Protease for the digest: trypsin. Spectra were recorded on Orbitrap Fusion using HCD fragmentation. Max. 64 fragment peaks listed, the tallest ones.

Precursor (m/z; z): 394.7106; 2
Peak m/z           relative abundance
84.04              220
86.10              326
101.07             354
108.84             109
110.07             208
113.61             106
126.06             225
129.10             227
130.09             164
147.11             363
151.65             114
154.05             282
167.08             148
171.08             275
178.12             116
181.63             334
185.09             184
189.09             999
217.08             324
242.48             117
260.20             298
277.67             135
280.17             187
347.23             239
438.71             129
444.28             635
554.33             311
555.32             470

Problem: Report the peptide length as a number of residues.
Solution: Number of residues: 7.

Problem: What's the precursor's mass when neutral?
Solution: Computed: 787.407 Da. Method: (m/z − 1.00728) × 2.

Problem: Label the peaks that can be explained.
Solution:
147.11	y1
260.20	y2
347.23	y3
444.28	y4
217.08	b2
129.10	y1-H2O
130.09	y1-NH3
554.33	y5-H2O
555.32	y5-NH3
277.67	y5-H2O^2+
189.09	a2
167.08	int(PS-H2O)
185.09	int(PS)
84.04	Imm-E-H2O
86.10	Imm-L/I
101.07	Imm-Q

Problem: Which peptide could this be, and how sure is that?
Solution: SEQPSLK
How sure: near certain, 98%

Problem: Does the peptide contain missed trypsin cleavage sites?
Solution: None.

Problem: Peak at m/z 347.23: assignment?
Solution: Assignment for m/z 347.23: y3, i.e. the last 3 residues (SLK), charge 1+.